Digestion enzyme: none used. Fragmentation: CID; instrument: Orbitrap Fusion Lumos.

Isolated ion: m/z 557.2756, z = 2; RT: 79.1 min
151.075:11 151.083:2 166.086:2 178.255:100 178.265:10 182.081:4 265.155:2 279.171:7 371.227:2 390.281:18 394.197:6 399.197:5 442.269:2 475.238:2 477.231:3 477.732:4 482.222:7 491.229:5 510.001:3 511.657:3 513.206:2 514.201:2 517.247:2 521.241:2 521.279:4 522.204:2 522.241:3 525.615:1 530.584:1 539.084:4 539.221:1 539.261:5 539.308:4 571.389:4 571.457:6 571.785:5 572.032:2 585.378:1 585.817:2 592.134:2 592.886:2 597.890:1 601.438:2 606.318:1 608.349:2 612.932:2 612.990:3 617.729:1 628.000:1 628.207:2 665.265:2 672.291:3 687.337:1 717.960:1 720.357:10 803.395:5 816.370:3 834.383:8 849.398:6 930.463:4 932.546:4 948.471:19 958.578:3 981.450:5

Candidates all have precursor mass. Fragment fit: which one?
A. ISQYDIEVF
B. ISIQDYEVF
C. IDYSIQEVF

Candidate B: ISIQDYEVF. The b and y ion matches total 6 for A, 8 for B and 6 for C.

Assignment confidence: probable
Peak annotations: 166.086 is y1, 265.155 is y2, 394.197 is y3, 672.291 is y5, 442.269 is b4, 720.357 is b6, 849.398 is b7, 948.471 is b8, 930.463 is b8-H2O